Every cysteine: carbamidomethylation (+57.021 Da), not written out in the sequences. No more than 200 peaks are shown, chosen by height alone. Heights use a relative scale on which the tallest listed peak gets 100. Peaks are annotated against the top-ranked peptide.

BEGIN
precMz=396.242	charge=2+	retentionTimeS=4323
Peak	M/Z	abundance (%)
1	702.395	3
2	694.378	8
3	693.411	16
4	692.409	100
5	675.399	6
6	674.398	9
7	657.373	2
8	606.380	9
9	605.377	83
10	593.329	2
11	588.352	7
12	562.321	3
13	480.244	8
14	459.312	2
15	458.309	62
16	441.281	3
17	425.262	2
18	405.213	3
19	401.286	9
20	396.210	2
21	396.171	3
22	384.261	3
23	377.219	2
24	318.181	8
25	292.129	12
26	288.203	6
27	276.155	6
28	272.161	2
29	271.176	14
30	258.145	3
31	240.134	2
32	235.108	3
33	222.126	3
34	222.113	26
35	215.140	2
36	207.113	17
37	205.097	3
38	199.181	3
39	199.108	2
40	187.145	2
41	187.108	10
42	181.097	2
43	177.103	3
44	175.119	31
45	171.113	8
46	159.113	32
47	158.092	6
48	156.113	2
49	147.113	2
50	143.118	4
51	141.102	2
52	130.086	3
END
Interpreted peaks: 143.118 -> internal GL-CO; 158.092 -> y1-NH3; 159.113 -> a2; 171.113 -> internal GL; 175.119 -> y1; 177.103 -> internal FG-CO; 187.108 -> b2; 205.097 -> internal FG; 207.113 -> internal SF-CO; 235.108 -> internal SF; 271.176 -> y2-NH3; 288.203 -> y2; 292.129 -> internal SFG; 318.181 -> internal FGL; 384.261 -> y3-NH3; 401.286 -> y3; 405.213 -> internal SFGL; 441.281 -> y4-NH3; 458.309 -> y4; 459.312 -> y4+i; 588.352 -> y5-NH3; 605.377 -> y5; 606.380 -> y5+i; 674.398 -> y6-H2O; 675.399 -> y6-H2O+i; 692.409 -> y6; 693.411 -> y6+i
What it could be:
1) VSFGLLR, probability 0.99
Mods: none
Chemical formula: C37H62N10O9
Calculated mass: 790.4701 Da
Share of listed intensity explained: 83%
Cleavages seen: 6 of 6
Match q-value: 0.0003
Organism: Cajanus cajan
Measured neutral mass: 790.469 Da
Order not fixed by the main ion series: none

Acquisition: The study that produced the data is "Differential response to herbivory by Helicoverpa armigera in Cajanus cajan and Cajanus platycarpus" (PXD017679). Organism: Cajanus cajan. Sample details: material: leaf. Protease used: trypsin. The mass spectrometer used for acquisition was Q Exactive HF.